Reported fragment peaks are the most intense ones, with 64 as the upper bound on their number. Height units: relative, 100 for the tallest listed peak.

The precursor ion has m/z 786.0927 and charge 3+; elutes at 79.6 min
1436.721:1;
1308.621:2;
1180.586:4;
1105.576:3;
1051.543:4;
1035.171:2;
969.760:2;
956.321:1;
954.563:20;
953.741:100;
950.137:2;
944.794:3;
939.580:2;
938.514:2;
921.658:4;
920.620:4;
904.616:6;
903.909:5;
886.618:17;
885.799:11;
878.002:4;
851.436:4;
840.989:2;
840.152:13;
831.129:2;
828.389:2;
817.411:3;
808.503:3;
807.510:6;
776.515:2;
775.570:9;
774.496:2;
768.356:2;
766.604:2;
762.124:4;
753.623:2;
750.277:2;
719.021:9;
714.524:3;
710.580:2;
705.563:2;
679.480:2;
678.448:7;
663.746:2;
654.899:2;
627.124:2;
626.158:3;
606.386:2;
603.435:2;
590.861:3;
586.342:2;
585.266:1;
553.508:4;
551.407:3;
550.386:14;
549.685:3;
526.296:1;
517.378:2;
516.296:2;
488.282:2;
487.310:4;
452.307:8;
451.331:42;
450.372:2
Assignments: 451.331 = y1; 516.296 = y6-NH3++; 550.386 = y2; 678.448 = y3; 807.510 = y4; 808.503 = y4 isotope; 851.436 = b6; 1051.543 = b8; 1180.586 = b9; 1308.621 = b10; 1436.721 = b11
Call: (tmtpro)-MADSAASLEQQLEQVK(tmtpro)
Confidence: almost certain
Molecular formula: C88[13C]14H172N22[15N]4O34S; Precursor error: -1.6 ppm; Matched intensity: 23%

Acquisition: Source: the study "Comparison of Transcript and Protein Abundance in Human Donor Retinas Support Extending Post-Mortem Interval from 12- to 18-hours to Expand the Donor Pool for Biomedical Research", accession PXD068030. Taxonomy: Homo sapiens. Sample conditions: material: retina (macular punch inferior to fovea); mixed in multiplex: post-mortem interval 12 h and 18 h, 7 donors; fraction: high pH fraction 23% acetonitrile. Protease: trypsin. Peptides were fragmented with CID and the spectra were recorded on Orbitrap Eclipse.